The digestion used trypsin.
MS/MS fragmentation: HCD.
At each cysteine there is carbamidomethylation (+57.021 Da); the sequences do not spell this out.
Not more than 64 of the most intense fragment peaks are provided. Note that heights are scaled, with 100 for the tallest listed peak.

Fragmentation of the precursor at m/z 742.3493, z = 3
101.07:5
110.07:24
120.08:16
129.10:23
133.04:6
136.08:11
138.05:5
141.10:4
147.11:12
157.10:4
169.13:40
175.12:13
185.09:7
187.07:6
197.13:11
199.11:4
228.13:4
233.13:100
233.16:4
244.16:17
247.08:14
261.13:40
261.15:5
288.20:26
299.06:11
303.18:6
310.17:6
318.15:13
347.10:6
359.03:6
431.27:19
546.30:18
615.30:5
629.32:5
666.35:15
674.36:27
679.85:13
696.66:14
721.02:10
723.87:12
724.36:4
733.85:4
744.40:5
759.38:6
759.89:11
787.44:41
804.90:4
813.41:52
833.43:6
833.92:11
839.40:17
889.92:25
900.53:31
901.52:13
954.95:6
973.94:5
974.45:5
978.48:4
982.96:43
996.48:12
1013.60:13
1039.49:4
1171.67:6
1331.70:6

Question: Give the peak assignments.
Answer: {"y1": 175.12, "y2": 303.18, "y3": 431.27, "y4": 546.30, "y5": 674.36, "y6": 787.44, "y7": 900.53, "y8": 1013.60, "y10": 1171.67, "y11": 1331.70, "y11^2": 666.35, "y12^2": 723.87, "y13^2": 759.38, "y14^2": 839.40, "y15^2": 889.92, "y17^2": 982.96, "y18^2": 1039.49, "b2": 261.13, "b3": 318.15, "y17-NH3^2": 974.45, "b2-CH4SO": 197.13, "a2": 233.13, "internal GE": 187.07, "internal CAD": 347.10, "imm Q": 101.07, "imm C(cam)": 133.04, "y13^2 13C": 759.89}

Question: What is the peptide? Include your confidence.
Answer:
  M[Oxidation]LGETCADCGTILLQDKQR: almost certain, 99%

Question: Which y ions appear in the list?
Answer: y1, y2, y3, y4, y5, y6, y7, y8, y10, y11, y12, y13, y14, y15, y17 and y18.

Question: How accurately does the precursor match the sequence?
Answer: Theoretical m/z = 742.3502, thus error = -1.1 ppm.

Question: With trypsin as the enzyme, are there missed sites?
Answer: It contains 1, located after K17.

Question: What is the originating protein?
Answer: Protein ZNRD2 (ZNRD2, O60232), residues 48 to 66.